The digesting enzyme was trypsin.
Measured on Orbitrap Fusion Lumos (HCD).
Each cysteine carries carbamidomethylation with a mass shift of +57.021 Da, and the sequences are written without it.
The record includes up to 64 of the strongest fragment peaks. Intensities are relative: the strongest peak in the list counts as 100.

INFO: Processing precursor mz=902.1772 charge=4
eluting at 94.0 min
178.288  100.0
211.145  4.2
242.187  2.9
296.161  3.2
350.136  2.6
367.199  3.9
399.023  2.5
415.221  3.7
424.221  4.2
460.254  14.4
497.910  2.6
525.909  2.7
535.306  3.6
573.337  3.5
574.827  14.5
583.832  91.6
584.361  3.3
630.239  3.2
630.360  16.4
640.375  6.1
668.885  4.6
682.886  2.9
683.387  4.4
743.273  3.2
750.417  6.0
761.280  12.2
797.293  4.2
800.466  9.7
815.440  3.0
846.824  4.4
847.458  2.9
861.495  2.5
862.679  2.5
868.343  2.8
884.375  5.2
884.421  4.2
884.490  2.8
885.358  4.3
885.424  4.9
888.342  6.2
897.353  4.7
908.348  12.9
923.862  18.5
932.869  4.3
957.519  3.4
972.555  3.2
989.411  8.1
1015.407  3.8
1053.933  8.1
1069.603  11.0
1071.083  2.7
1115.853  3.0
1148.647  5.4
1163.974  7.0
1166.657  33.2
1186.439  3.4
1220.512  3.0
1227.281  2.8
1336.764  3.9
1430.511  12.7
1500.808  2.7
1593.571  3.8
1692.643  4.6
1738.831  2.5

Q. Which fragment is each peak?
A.
y4: 460.254
y5: 573.337
y6: 630.360
y8: 800.466
y10: 972.555
y11: 1069.603
y11++: 535.306
y12: 1166.657
y12++: 583.832
y13++: 640.375
y14: 1336.764
y14++: 668.885
y15++: 750.417
y19++: 957.519
y33++++: 884.421
b7: 630.239
b8: 761.280
b9: 908.348
b11: 1186.439
b13: 1430.511
b14: 1593.571
b15: 1692.643
y12-H2O: 1148.647
y12-H2O++: 574.827
b8-H2O: 743.273
int LP: 211.145
int PPT: 296.161
int EYG: 350.136
int PPTA: 367.199
int TALE: 415.221
int PPTAG: 424.221

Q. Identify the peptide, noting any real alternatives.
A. AAGDDEAMFYDEDYVTALEYGLPPTAGLGIGIDR
Match confidence: firm, 99%